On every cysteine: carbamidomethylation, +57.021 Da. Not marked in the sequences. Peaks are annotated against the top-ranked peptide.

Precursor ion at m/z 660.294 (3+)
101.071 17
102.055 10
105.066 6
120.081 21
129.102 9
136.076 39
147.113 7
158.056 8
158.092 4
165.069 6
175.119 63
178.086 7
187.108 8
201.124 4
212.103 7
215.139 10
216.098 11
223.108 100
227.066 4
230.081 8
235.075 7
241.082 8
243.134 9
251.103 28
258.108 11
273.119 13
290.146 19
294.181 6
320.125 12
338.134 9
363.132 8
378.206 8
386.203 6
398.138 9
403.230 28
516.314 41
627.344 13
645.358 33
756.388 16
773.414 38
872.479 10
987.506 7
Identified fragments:
y1: 175.12
y2: 290.15
y3: 403.23
y4: 516.31
y5: 645.36
y6: 773.41
y7: 872.48
y8: 987.51
b2: 251.10
b3: 338.13
y1-NH3: 158.09
y2-NH3: 273.12
y3-NH3: 386.20
y5-H2O: 627.34
y6-NH3: 756.39
y6-H2O 2+: 378.21
b3-H2O: 320.13
a2: 223.11
internal EL-CO: 215.14
internal SQ: 216.10
internal M[Oxidation]S: 235.08
internal EL: 243.13
internal QE: 258.11
internal M[Oxidation]SQ: 363.13
internal SYM[Oxidation]: 398.14
Imm-Q: 101.07
Imm-E: 102.06
Imm-Y: 136.08
Sequences that fit:
#1 SYSYM[Oxidation]SQEDVQELLDR (99%)
Explained intensity: 84%
Bond coverage: 10 of 15
Order not shown by the fragments: S1-Y2, Y4-E8

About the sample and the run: Sample origin: Rattus norvegicus. Experimental condition: method: nanoLC-MS/MS, data-dependent acquisition, label-free. The proteins underwent trypsin digestion.